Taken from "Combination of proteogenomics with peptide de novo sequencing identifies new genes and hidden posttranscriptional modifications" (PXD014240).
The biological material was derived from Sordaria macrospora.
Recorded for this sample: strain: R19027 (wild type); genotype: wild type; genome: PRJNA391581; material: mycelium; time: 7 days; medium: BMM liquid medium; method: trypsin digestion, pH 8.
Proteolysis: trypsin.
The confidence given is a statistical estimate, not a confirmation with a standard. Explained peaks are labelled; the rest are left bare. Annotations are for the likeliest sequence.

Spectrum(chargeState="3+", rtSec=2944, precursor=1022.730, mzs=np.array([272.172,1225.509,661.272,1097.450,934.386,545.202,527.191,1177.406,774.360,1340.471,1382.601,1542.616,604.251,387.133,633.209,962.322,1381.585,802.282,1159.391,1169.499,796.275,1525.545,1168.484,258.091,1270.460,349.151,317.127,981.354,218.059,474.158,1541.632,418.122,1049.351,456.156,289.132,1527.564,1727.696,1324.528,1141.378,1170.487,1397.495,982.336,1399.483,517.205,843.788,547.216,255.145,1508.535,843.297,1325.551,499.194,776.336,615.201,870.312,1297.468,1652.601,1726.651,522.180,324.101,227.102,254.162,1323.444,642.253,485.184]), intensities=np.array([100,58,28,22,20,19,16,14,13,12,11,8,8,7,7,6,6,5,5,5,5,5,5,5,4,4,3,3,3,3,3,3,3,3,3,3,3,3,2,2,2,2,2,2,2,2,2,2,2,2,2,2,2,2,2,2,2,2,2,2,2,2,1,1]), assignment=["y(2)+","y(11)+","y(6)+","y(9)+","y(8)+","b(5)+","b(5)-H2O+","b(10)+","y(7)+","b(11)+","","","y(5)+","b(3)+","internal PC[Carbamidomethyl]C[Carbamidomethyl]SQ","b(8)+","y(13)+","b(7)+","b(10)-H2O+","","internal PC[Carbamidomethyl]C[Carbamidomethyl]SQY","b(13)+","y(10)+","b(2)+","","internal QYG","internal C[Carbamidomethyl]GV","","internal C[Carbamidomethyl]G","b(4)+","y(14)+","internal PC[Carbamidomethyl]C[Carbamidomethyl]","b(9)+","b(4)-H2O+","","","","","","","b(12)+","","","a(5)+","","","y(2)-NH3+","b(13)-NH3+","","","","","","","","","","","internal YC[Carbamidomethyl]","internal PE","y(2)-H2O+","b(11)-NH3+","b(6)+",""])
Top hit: C[Carbamidomethyl]PESAPC[Carbamidomethyl]C[Carbamidomethyl]SQYGQC[Carbamidomethyl]GVGAYC[Carbamidomethyl]LGGC[Carbamidomethyl]DPR
Certainty: very strong
Mods: carbamidomethylation on C1, carbamidomethylation on C7, carbamidomethylation on C8, carbamidomethylation on C14, carbamidomethylation on C20 and carbamidomethylation on C24; Chemical formula: C121H184N38O44S6; Intensity explained: 85%; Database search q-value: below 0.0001; Protein's organism: Sordaria macrospora; Measured neutral mass: 3065.168 Da; Stretches of unproven order: C1-P2, G15-V16, G23-D25, P26-R27